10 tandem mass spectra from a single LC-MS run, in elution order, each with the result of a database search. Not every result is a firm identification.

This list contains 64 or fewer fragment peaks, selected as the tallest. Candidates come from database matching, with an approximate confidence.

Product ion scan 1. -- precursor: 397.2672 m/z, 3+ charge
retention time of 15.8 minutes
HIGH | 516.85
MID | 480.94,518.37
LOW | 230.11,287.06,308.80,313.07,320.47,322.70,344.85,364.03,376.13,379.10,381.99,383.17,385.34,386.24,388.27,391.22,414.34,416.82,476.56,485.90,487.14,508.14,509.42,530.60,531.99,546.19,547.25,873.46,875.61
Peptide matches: none found

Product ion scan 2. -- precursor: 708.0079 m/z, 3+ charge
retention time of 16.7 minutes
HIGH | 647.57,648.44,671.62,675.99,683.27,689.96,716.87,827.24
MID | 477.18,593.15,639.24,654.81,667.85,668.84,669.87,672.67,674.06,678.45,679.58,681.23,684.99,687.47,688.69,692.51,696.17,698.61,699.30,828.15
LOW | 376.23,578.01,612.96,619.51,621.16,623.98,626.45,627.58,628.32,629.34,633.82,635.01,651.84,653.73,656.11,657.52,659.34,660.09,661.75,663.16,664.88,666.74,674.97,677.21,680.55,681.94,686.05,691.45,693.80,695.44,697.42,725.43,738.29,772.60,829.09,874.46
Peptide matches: unassigned

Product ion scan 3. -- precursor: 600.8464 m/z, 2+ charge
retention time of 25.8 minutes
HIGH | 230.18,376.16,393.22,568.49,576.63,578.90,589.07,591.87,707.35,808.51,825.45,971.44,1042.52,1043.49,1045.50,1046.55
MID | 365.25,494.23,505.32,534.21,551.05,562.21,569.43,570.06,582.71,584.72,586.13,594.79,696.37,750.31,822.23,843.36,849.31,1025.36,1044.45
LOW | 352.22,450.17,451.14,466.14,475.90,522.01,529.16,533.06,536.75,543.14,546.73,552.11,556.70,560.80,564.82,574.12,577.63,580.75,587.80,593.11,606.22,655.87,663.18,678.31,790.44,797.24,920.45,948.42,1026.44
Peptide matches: unassigned

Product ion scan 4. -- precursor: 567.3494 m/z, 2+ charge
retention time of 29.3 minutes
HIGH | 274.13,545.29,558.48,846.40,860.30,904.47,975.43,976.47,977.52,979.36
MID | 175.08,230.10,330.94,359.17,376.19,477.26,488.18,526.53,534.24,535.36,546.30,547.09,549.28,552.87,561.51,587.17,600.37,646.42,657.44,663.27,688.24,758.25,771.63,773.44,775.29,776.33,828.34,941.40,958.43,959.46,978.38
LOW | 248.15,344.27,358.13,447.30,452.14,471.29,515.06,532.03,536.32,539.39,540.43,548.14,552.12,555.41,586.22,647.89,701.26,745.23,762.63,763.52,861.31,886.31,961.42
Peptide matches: unassigned

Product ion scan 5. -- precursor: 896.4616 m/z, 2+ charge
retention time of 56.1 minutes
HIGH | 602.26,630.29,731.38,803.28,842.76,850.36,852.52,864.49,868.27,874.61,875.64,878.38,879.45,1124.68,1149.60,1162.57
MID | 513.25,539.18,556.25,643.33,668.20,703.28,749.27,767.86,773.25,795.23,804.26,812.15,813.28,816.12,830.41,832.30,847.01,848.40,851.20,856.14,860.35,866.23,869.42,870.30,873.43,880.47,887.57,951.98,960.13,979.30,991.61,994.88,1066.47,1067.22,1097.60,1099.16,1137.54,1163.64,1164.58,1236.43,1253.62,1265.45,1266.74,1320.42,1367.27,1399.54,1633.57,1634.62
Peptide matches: unknown

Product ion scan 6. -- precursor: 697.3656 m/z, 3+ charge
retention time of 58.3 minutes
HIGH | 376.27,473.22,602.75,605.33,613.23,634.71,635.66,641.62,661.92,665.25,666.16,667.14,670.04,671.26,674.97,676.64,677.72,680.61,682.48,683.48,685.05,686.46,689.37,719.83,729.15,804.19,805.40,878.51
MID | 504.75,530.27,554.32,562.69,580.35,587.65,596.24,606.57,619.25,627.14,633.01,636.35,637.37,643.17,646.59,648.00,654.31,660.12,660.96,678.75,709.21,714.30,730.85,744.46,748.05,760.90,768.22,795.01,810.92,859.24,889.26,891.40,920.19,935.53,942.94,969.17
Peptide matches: not identified

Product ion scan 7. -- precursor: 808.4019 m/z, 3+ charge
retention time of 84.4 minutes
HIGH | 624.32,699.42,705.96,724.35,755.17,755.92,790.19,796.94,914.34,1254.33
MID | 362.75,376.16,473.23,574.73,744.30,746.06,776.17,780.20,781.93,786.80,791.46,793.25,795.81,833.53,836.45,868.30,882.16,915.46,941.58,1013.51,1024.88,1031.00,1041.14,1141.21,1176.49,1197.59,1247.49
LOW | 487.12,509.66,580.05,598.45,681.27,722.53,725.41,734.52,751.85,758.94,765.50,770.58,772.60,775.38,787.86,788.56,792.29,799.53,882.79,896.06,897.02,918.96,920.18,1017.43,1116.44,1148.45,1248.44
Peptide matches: unidentified

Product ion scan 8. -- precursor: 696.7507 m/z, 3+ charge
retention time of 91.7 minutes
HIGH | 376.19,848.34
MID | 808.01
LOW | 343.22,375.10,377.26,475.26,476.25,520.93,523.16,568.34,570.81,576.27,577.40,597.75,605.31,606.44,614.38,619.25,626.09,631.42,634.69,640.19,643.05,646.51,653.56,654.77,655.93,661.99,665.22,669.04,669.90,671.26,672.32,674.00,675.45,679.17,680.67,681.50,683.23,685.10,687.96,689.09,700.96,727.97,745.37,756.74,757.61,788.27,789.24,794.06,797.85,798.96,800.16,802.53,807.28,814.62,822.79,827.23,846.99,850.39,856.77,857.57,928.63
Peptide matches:
* [TMT6plex]-IPEGTVLTLDMLTVK[TMT6plex] (strong, 90%)
Modifications: a TMT 6/10/11-plex tag on the N-terminus and a TMT 6/10/11-plex tag on K15
Explained intensity: 51%
Peak assignments: {"y_1 +K[TMT6plex]": 376.19, "y_2 +V": 475.26, "y_3 +T": 576.27, "b_1 +[TMT6plex]-I": 343.22, "b_14-H2O++": 848.34, "y_1 isotope": 377.26, "y_2 isotope": 476.25}

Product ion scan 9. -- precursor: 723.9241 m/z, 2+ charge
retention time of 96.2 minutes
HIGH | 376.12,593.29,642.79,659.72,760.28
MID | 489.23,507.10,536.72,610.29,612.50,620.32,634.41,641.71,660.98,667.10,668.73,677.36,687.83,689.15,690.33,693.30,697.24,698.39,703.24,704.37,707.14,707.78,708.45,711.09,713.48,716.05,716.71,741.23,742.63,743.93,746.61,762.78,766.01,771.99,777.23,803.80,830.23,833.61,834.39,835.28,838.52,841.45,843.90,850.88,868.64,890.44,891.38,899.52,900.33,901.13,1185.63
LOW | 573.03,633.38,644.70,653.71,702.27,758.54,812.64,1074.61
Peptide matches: none found

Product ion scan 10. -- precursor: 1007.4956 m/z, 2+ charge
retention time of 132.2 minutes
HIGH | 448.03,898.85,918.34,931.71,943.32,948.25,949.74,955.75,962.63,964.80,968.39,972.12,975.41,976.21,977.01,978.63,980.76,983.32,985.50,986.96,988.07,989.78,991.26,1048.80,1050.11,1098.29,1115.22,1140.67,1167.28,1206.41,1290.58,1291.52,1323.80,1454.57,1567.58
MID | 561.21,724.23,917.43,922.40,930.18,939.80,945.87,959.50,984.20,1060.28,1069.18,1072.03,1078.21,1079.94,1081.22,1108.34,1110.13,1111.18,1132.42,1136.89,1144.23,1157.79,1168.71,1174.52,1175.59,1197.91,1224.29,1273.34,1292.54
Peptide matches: unassigned

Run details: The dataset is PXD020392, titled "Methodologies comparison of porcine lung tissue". The sample originates from Sus scrofa domesticus. Protease used: trypsin. The peptide ions were fragmented by CID; the mass spectrometer was Orbitrap Fusion Lumos. MS2 resolution: low (0.5 m/z tolerance).